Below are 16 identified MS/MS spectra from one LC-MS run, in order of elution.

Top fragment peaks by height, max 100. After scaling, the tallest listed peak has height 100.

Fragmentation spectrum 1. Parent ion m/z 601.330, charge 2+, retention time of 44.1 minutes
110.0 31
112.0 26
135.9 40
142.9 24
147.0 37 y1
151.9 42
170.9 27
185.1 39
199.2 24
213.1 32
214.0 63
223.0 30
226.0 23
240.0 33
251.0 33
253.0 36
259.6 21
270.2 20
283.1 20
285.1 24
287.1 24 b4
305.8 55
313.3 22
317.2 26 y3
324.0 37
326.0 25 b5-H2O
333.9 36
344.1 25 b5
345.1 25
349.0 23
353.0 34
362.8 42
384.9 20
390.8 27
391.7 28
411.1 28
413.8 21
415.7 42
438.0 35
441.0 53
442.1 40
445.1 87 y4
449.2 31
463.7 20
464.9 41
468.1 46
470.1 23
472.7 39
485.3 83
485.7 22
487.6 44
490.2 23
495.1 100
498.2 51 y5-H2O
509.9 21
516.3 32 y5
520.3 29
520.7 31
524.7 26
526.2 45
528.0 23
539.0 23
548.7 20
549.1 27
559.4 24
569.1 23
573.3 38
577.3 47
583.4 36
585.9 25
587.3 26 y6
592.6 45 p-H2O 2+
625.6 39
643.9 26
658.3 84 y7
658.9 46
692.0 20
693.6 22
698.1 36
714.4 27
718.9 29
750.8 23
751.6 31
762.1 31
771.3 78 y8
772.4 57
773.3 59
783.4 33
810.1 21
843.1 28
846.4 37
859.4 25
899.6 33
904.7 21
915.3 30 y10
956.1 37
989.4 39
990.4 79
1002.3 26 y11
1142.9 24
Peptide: AGASGSIAAAQVAK (0.90)
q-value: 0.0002
Observed mass: 1200.645 Da
Order taken from the database: A1-A3, V12-A13

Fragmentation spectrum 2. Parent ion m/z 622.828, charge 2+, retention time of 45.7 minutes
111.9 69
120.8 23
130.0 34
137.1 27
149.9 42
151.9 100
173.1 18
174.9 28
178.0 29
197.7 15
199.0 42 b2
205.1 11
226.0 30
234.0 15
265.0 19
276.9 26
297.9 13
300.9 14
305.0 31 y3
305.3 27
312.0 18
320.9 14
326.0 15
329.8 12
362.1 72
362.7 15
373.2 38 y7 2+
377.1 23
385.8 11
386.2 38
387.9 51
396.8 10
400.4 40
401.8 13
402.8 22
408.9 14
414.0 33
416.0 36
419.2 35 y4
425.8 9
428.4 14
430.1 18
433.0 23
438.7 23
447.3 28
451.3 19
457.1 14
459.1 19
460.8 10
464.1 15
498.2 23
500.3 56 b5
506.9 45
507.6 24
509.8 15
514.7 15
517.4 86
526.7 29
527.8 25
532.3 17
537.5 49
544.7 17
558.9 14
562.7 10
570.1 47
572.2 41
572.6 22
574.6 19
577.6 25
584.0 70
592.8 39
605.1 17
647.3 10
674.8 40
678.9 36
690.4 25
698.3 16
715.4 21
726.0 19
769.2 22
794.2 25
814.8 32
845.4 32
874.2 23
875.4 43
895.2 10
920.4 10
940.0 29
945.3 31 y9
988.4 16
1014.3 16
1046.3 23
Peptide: TPTAEVINNTGK (0.90)
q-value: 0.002
Protein's organism: Cupriavidus necator
Observed mass: 1243.641 Da
Order taken from the database: T1-P2, A4-E5, V6-N8, T10-K12

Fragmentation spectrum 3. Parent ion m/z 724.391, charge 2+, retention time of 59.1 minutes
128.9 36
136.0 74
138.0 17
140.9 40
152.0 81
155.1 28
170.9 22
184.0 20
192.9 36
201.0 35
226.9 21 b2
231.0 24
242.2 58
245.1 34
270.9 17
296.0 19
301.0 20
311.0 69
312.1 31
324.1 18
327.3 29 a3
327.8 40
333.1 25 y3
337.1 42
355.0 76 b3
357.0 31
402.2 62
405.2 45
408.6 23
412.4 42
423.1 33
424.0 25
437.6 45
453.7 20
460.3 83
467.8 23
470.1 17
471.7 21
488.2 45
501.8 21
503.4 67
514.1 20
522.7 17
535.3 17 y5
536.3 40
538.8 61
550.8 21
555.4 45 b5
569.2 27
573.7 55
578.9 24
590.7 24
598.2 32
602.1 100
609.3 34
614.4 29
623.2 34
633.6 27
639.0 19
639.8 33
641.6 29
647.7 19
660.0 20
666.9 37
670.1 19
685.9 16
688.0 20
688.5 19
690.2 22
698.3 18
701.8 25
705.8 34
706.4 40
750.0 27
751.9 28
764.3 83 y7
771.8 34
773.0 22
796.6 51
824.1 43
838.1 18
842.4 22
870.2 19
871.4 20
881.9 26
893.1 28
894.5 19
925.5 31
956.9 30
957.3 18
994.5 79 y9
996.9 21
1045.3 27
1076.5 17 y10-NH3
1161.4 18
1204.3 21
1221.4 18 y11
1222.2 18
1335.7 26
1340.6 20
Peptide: ILQVTEQTTTGTR (0.98)
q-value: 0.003
Protein's organism: Cupriavidus necator
Observed mass: 1446.767 Da
Order taken from the database: Q7-T8, G11-R13

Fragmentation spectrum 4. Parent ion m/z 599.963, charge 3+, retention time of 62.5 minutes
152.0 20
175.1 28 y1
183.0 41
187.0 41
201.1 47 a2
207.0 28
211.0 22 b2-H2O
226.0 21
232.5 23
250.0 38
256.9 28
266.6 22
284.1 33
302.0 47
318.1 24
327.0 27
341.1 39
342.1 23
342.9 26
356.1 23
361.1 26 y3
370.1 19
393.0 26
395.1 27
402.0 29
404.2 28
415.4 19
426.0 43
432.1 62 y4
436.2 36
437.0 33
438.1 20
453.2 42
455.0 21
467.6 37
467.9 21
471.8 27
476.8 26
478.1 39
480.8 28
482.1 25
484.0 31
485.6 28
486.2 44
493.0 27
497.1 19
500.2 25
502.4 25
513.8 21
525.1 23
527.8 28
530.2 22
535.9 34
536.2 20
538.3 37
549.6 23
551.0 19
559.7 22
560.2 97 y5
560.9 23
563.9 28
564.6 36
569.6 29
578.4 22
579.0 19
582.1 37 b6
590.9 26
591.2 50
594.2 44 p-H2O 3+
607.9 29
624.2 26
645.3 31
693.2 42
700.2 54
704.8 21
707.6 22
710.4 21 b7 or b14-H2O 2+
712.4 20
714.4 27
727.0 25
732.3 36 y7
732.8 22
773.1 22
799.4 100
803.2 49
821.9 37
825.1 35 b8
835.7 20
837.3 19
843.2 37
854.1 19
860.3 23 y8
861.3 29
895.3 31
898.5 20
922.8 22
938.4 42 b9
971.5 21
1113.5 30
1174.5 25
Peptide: EVPANAQDLQATQAEGR (0.99)
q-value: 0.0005
Protein's organism: Cupriavidus necator
Observed mass: 1796.867 Da
Order taken from the database: E1-A6, Q7-D8, A11-T12, E15-G16

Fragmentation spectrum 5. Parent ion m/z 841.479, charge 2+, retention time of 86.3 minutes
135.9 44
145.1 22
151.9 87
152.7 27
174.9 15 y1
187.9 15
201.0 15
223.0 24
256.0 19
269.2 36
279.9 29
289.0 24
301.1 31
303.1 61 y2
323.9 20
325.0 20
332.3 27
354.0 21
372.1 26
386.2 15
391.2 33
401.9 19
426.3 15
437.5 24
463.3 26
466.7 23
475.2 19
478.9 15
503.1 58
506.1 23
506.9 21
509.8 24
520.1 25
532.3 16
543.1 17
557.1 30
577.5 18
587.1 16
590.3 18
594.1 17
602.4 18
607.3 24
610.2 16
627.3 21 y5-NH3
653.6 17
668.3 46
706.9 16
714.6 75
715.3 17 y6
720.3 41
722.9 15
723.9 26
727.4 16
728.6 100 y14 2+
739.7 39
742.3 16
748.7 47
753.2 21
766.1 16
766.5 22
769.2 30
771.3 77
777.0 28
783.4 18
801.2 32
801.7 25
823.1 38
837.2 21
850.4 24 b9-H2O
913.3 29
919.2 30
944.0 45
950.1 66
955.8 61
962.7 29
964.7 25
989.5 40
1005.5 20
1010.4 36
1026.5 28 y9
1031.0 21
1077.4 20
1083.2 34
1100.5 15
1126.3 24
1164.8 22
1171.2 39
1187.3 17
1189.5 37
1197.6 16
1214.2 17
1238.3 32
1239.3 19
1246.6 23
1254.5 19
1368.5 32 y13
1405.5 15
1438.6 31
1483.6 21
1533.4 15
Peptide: LLSEGGVLVVAPEDKR (0.90)
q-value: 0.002
Observed mass: 1680.943 Da
Order taken from the database: E4-V7, L8-V10, A11-D14

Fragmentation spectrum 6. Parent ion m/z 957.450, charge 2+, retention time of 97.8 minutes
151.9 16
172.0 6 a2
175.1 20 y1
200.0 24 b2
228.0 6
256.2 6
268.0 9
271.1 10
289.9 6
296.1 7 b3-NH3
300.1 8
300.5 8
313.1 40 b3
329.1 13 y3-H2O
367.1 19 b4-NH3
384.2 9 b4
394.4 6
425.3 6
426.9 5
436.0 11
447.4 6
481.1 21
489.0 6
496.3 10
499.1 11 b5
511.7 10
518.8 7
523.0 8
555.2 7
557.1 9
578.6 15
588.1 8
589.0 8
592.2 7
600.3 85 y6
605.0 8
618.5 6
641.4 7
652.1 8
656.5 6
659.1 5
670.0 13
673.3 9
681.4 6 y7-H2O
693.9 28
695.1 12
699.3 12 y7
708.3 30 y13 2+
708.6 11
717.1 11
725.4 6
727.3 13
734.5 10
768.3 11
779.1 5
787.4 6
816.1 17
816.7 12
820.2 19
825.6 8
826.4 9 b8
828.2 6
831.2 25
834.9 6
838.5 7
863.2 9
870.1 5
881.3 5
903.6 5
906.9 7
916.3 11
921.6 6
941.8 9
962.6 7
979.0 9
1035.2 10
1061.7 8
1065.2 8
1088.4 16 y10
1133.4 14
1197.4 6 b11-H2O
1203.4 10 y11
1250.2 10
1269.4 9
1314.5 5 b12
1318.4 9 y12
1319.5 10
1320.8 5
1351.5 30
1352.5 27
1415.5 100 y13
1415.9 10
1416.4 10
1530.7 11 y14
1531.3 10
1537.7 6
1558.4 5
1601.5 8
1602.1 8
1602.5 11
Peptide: QAIADPDDM[+15.9949]IEVPGVGDR (0.99)
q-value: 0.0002
Protein's organism: Cupriavidus necator
Observed mass: 1912.885 Da
Order taken from the database: Q1-A2, M9-E11, P13-D17

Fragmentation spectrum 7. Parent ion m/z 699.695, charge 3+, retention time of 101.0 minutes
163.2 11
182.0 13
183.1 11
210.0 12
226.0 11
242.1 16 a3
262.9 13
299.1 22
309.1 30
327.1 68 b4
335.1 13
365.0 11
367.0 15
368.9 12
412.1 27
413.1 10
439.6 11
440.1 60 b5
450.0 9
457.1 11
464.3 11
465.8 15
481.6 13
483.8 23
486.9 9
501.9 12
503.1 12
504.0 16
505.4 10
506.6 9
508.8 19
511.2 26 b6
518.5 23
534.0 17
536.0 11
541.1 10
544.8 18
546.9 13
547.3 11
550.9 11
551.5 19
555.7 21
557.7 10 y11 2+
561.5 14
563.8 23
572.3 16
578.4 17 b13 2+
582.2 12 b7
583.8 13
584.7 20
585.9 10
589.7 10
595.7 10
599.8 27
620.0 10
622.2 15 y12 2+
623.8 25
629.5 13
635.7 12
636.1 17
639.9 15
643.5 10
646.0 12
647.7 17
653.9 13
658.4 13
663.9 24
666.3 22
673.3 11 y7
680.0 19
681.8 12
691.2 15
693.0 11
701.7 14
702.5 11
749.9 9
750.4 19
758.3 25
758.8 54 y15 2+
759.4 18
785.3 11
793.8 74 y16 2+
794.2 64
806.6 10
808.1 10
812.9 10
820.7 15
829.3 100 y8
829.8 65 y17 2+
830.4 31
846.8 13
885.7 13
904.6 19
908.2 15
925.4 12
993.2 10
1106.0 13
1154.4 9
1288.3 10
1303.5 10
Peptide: [-17.0265]-QASGLAANASETALRGGEVVGR (0.99)
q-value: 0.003
Observed mass: 2096.063 Da
Order taken from the database: Q1-G4, N8-S10, T12-A13, G16-R22

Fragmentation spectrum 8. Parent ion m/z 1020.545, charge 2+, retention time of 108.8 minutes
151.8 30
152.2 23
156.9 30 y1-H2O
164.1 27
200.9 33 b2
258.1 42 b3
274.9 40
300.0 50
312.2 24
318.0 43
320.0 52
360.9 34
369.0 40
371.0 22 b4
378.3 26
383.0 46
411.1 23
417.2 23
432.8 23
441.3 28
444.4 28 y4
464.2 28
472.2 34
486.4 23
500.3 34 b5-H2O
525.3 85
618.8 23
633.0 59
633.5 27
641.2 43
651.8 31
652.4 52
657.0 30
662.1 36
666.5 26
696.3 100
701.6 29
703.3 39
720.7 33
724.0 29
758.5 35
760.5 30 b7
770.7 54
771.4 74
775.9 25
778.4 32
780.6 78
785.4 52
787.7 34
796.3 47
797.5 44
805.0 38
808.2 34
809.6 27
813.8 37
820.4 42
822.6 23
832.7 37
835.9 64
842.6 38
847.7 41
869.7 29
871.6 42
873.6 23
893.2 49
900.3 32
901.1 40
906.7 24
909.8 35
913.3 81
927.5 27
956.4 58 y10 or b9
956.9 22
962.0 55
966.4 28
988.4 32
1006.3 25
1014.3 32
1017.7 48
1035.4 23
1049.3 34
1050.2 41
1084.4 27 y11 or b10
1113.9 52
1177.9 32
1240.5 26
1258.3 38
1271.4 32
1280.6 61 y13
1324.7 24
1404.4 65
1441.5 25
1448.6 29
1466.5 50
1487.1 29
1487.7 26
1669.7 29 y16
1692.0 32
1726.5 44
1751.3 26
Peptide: TVGIM[+15.9949]LEPVQGEGGVIPATR (0.90)
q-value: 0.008
Protein's organism: Cupriavidus necator
Observed mass: 2039.075 Da
Order taken from the database: T1-V2, M5-E7, P8-I16, P17-R20

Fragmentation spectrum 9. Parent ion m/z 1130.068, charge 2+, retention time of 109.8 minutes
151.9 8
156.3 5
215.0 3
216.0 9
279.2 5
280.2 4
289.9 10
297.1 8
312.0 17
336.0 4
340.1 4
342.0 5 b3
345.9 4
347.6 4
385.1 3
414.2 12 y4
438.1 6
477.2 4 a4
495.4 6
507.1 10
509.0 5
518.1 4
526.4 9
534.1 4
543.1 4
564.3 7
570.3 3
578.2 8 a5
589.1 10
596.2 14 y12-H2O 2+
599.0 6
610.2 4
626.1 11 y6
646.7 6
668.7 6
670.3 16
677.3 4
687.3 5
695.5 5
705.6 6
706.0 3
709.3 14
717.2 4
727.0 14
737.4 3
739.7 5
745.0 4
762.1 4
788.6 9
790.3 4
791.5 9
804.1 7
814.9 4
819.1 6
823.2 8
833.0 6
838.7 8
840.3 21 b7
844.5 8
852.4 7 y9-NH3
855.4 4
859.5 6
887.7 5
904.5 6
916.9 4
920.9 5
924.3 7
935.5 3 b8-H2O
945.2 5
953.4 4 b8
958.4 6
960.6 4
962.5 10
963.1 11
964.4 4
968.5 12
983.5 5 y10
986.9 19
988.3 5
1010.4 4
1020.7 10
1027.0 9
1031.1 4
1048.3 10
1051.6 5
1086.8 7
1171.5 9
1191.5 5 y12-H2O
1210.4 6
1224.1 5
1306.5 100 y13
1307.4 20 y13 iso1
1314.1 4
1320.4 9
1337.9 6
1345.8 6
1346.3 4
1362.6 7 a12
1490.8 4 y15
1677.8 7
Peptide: LIDYTYAIPPENATAPDAARP (0.90)
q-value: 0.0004
Protein's organism: Cupriavidus necator
Observed mass: 2258.121 Da
Order taken from the database: L1-D3, Y4-Y6, P9-E11, N12-A15, P16-D17, A18-P21

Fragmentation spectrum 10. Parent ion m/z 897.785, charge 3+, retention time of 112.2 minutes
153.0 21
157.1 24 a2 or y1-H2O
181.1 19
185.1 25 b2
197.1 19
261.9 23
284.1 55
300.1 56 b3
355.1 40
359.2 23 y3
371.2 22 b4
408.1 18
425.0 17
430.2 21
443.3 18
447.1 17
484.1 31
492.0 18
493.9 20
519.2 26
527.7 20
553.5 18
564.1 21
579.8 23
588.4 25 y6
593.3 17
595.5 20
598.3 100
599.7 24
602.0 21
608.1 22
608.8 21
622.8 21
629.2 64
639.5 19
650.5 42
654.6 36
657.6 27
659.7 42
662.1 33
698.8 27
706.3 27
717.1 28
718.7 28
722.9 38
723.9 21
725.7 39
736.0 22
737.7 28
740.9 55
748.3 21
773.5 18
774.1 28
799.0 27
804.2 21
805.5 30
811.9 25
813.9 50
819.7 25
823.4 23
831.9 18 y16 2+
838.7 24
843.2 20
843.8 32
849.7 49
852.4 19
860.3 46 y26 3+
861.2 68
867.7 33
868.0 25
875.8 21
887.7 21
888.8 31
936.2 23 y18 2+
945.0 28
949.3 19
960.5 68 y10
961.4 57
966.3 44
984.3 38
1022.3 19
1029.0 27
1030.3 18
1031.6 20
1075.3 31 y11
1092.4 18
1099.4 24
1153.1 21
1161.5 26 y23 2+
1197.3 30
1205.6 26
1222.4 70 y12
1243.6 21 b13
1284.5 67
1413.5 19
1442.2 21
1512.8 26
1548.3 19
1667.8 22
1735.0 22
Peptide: LADAPAQPGAHDVLLFDGEADAGTIAR (0.98)
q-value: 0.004
Protein's organism: Cupriavidus necator
Observed mass: 2690.333 Da
Order taken from the database: P5-G9, A10-H11, D12-V13, G18-D21, A22-T24, I25-R27

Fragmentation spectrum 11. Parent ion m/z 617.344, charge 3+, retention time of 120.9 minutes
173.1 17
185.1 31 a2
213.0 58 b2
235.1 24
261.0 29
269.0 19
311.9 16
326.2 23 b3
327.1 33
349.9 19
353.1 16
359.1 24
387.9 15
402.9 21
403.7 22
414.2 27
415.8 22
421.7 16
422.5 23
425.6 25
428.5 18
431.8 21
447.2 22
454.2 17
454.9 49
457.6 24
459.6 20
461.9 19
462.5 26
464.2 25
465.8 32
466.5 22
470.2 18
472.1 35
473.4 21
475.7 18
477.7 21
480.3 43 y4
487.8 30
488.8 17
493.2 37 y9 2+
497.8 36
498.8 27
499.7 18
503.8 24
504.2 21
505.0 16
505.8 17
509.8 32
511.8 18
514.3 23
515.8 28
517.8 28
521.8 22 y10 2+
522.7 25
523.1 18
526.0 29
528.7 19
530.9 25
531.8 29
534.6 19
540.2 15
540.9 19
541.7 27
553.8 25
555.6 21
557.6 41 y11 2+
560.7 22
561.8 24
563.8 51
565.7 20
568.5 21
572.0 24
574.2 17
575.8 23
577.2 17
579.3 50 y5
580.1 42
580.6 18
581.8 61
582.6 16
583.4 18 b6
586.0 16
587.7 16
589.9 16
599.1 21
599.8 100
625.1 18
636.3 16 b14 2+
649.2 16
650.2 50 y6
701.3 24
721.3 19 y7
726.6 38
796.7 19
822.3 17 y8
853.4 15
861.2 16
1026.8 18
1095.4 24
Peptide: VLILGSGPAGYTAAVYAAR (0.99)
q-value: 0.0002
Observed mass: 1849.010 Da
Order taken from the database: V1-L2, L4-S6, G7-P8, Y16-R19

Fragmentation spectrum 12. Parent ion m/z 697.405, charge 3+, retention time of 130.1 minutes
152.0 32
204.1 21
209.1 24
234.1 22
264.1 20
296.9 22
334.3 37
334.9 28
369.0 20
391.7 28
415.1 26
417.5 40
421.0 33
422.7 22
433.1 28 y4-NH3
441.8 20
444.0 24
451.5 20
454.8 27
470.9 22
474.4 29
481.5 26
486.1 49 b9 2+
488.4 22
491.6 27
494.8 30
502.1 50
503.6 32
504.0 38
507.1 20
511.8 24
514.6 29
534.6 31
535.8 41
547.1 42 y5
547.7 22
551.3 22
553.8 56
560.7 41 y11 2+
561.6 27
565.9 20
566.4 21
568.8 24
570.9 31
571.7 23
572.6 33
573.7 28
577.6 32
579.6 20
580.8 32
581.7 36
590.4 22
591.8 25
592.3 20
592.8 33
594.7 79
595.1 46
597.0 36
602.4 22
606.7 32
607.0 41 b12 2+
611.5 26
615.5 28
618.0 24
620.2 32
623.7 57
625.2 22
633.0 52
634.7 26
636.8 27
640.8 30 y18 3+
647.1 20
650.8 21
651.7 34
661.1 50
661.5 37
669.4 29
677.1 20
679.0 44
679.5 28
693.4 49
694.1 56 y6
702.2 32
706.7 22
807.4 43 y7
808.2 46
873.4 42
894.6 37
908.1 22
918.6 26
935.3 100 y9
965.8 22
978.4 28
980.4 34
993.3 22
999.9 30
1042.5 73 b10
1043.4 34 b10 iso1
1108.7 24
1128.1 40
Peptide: VAAIRPSYLALGAIFPTTTK (0.90)
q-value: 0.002
Protein's organism: Cupriavidus necator
Observed mass: 2089.193 Da
Order taken from the database: V1-A2, A3-L9, P16-K20

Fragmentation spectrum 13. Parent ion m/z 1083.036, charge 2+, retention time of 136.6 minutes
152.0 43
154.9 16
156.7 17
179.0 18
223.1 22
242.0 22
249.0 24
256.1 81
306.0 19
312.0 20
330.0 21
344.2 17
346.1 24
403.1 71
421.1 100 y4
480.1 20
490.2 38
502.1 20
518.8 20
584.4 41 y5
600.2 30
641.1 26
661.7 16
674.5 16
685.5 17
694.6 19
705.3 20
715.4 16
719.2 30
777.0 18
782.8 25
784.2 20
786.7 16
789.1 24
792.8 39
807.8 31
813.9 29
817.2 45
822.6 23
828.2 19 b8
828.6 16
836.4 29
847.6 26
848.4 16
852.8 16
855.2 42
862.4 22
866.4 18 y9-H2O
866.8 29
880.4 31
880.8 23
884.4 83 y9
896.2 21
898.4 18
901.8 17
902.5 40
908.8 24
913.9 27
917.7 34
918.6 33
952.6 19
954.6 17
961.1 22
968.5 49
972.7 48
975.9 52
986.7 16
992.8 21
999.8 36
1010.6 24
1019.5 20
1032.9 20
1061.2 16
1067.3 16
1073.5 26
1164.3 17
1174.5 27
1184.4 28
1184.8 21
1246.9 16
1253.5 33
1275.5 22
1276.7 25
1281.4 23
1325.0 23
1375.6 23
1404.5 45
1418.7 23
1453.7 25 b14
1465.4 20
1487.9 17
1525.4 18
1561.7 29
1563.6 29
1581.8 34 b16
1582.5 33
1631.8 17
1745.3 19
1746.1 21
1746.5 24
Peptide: HAGYITGQNILLDGGAYPGTF (0.90)
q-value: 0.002
Protein's organism: Cupriavidus necator
Observed mass: 2164.057 Da
Order taken from the database: H1-Q8, N9-L12, D13-G14, G15-A16, P18-F21

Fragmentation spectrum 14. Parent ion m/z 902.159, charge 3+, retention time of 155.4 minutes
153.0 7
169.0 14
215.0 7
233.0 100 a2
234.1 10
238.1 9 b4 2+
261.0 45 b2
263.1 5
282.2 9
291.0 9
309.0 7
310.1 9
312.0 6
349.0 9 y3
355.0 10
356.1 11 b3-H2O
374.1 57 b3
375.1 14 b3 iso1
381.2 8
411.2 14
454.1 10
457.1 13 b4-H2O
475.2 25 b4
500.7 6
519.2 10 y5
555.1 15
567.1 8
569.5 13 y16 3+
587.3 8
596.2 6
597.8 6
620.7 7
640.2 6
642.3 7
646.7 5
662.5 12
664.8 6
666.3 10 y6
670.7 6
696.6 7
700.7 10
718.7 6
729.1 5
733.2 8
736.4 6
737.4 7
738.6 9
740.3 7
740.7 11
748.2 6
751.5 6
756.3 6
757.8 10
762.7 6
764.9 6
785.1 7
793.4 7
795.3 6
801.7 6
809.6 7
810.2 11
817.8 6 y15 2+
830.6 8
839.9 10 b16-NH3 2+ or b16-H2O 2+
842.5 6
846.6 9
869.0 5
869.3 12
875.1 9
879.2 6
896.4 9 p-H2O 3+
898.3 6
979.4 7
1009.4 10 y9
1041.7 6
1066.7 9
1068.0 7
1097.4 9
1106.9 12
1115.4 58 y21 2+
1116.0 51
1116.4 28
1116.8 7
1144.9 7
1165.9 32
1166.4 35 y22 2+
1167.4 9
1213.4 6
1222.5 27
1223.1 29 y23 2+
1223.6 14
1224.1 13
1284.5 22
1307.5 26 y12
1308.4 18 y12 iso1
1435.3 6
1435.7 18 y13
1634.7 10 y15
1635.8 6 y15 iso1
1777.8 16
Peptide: M[+15.9949]ILTPEQVAAAQKANLETLFGLTTK (0.90)
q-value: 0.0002
Protein's organism: Cupriavidus necator
Observed mass: 2703.455 Da
Order taken from the database: M1-I2, P5-A9, A11-Q12, A14-L16, E17-L19, G21-L22, T23-K25

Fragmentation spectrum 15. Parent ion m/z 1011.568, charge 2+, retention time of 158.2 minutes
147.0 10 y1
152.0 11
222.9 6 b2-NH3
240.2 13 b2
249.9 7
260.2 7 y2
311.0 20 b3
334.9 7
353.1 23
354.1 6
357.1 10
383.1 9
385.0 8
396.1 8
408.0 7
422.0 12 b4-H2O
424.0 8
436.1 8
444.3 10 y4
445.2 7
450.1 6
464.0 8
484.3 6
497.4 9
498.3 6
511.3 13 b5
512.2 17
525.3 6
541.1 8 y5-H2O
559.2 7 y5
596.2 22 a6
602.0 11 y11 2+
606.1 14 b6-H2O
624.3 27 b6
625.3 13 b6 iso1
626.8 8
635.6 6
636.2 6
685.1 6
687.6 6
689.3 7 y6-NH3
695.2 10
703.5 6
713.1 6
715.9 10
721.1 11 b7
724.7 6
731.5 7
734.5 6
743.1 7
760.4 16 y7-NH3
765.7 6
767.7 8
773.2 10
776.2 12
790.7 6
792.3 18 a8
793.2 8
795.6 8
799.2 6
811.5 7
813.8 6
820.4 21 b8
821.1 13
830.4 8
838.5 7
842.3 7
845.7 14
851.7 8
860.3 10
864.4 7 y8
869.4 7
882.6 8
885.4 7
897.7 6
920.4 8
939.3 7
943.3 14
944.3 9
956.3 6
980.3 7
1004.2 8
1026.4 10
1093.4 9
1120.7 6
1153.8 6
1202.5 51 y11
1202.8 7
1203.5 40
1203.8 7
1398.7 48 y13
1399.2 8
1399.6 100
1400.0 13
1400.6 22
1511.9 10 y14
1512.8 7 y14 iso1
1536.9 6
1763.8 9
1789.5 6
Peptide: [-17.0265]-QKAEALPVPQLSAFDALLK (0.99)
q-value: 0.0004
Protein's organism: Cupriavidus necator
Observed mass: 2021.121 Da
Order taken from the database: Q1-K2, E4-A5, P9-L11, S12-F14, A16-L17

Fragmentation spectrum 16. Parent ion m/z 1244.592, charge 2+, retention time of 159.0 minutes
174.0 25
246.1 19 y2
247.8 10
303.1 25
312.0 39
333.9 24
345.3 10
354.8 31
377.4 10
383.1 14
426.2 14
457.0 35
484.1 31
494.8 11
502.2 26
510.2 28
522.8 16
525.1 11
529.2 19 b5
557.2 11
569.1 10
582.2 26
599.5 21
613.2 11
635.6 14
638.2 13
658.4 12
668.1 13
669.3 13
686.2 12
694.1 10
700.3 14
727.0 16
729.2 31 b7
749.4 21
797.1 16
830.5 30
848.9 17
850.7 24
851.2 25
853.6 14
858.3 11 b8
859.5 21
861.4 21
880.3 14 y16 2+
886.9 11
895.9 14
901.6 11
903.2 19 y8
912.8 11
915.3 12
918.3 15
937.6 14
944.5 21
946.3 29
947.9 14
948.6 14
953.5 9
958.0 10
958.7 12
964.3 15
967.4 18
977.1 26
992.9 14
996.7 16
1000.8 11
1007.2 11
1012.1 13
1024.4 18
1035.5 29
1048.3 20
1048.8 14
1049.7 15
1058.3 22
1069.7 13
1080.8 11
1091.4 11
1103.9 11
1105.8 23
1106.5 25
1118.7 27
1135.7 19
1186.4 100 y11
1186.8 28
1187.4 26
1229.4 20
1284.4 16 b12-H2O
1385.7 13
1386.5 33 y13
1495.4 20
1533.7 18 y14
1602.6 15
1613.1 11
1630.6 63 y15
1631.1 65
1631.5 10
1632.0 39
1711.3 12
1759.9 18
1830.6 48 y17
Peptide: TALGWEAEPFTVPADVADAWDAR (0.90)
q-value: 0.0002
Observed mass: 2487.169 Da
Order taken from the database: T1-W5, T11-V12, P13-D15, V16-D21, A22-R23

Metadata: The sample comes from Cupriavidus necator H16. Cell lysis and trypsin digestion by pressure cycling; nanoLC 240 min on Ultimate 3000 with Orbitrap Fusion Lumos, data-dependent OT-IT acquisition; label-free quantification in Proteome Discoverer. Conditions of this sample: strain: H16 (ATCC 17699); material: cell pellet; medium: defined minimal medium DSM 55 modified. The peptides come from proteins digested with trypsin. Measured on Orbitrap Fusion Lumos. Low-resolution MS/MS; allow 0.5 m/z on fragment masses.